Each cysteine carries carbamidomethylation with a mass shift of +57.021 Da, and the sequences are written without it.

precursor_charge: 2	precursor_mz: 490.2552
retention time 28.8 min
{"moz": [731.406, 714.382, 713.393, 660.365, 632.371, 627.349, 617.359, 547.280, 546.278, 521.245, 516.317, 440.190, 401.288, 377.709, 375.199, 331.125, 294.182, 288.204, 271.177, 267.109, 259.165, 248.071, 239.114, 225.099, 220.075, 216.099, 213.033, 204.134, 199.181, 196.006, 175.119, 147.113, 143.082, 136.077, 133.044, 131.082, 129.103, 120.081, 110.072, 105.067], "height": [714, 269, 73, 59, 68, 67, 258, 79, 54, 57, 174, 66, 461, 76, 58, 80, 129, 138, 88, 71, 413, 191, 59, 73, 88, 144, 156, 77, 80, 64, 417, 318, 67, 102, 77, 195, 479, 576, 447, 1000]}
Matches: {"NTHSVFFK": "98%"}
Mods: none | Calculated mass: 978.4923 Da | Mass error: +3.6 ppm | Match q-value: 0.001 | Order not fixed by the main ion series: N1-T2, V5-F6
Fragment matches: 147.113 = y1; 294.182 = y2; 627.349 = y5; 216.099 = b2; 440.190 = b4; 129.103 = y1-H2O; 521.245 = b5-H2O; 110.072 = imm. H; 120.081 = imm. F

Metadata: Sample conditions: material: cell pellet. Proteins were digested with trypsin. Data acquired on Q Exactive.